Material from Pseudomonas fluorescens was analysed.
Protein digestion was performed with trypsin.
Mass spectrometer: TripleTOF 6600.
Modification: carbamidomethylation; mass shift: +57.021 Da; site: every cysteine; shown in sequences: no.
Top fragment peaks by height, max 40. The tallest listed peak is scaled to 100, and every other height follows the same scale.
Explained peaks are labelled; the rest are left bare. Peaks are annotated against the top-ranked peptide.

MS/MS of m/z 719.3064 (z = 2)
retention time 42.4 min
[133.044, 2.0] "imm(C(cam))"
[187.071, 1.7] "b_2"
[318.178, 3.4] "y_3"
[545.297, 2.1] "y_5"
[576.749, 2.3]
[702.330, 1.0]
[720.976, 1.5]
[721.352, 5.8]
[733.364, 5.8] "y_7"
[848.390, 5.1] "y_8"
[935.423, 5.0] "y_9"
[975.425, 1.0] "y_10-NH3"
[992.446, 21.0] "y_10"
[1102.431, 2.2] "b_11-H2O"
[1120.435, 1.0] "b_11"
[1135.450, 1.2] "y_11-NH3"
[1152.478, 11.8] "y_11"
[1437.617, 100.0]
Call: EGVCGSDGMNINGK - confident
Molecular formula: C55H92N18O23S2
Calculated mass: 1436.6024 Da
Backbone bonds with an ion: 8 of 13
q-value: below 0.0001
Measured neutral mass: 1436.598 Da